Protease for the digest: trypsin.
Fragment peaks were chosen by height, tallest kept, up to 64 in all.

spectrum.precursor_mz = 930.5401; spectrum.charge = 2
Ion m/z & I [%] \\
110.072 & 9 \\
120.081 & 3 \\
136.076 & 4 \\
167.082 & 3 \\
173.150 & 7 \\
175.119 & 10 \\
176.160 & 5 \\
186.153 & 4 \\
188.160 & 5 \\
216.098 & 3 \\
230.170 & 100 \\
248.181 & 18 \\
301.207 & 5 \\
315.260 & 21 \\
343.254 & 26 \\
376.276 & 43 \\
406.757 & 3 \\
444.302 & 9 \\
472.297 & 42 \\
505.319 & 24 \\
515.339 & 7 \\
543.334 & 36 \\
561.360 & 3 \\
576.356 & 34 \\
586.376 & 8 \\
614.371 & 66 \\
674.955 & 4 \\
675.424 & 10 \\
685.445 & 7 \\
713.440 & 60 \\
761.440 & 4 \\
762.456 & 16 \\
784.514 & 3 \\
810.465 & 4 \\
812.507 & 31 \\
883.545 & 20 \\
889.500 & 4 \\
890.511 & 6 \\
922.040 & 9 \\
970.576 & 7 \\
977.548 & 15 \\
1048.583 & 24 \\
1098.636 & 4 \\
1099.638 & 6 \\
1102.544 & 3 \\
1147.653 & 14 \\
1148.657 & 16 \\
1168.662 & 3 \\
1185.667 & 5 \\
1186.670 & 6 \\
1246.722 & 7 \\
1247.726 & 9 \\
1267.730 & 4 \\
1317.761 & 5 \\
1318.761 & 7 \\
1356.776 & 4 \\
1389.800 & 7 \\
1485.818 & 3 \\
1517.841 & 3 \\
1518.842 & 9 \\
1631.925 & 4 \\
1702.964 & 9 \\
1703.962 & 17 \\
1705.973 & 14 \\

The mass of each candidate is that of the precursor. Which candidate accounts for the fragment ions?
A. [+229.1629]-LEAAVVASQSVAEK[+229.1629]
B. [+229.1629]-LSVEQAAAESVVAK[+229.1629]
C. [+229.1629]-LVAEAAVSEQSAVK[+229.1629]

Candidate A: [+229.1629]-LEAAVVASQSVAEK[+229.1629]. The matched b and y ions number 22 for A, 3 for B and 10 for C.

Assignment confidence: firm
Fragment assignments: 376.276 is y1, 505.319 is y2, 576.356 is y3, 675.424 is y4, 762.456 is y5, 890.511 is y6, 977.548 is y7, 1048.583 is y8, 1147.653 is y9, 1246.722 is y10, 1317.761 is y11, 1517.841 is y13, 343.254 is b1, 472.297 is b2, 543.334 is b3, 614.371 is b4, 713.440 is b5, 812.507 is b6, 883.545 is b7, 970.576 is b8, 1098.636 is b9, 1185.667 is b10, 315.260 is a1, 444.302 is a2, 515.339 is a3, 586.376 is a4, 685.445 is a5, 784.514 is a6, 922.040 is prec-NH3^2, 216.098 is internal-SQ, 230.170 is cleaved tag, 1099.638 is b9 M+1, 1148.657 is y9 M+1, 1186.670 is b10 M+1, 1247.726 is y10 M+1, 1318.761 is y11 M+1